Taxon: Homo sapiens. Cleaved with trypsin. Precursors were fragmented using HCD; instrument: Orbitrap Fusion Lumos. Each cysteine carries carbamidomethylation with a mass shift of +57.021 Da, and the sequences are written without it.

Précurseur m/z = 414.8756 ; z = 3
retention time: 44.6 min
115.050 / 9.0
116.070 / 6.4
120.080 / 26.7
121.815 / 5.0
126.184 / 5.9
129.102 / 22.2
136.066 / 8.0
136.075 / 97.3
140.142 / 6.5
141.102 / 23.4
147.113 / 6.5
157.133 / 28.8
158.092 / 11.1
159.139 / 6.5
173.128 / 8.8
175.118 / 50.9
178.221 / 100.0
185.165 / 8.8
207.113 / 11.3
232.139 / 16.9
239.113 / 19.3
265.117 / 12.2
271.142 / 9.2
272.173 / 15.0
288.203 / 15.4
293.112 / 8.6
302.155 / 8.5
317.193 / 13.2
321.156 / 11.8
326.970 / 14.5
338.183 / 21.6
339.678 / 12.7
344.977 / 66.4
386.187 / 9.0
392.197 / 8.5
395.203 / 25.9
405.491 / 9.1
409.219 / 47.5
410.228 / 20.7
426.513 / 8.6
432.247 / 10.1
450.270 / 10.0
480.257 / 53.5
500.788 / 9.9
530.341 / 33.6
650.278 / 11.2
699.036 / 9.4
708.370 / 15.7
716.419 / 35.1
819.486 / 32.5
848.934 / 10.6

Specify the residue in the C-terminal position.
R = arginine.

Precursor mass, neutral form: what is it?
Result 1241.605 Da; calc: (m/z − 1.00728) × 3.

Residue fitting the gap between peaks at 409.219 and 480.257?
Delta = 71.038; match: alanine (A) (residue mass 71.037).

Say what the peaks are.
175.118	y1+ +R
338.183	y2+ +Y
409.219	y3+ +A
480.257	y4+ +A
708.370	y6+ +DI
293.112	b2+ +YE
650.278	b4+ +K(gg)D
158.092	y1-NH3+
321.156	y2-NH3+
392.197	y3-NH3+
265.117	a2+
136.075	imm(Y)

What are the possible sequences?
YEK(gg)DIAAYR
Confidence in the match: 0.99

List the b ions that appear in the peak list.
b2 and b4.

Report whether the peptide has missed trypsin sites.
No missed sites.